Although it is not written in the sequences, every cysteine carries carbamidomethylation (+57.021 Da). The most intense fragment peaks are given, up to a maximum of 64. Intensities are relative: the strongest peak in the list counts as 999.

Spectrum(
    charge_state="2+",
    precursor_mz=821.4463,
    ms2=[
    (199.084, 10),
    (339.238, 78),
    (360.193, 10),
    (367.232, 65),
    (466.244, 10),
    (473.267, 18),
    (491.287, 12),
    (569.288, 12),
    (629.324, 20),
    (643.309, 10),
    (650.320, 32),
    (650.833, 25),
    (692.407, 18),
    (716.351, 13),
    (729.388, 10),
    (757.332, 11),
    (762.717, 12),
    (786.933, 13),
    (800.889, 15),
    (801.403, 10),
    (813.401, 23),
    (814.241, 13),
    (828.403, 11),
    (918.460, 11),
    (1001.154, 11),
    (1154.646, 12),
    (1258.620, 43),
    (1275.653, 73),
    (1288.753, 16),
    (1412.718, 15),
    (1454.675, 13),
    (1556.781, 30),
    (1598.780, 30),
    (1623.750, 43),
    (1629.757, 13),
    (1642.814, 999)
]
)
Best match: unassigned
Precursor neutral mass: 1640.878 Da

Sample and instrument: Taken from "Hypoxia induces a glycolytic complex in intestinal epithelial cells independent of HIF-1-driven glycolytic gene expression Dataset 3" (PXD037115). The sample was sourced from Homo sapiens. Sample details: strain: Caco-2; material: cells. Proteins were digested with trypsin. Run on Q Exactive. Multiply charged fragments may be listed at their singly charged m/z, since the data were charge-deconvoluted.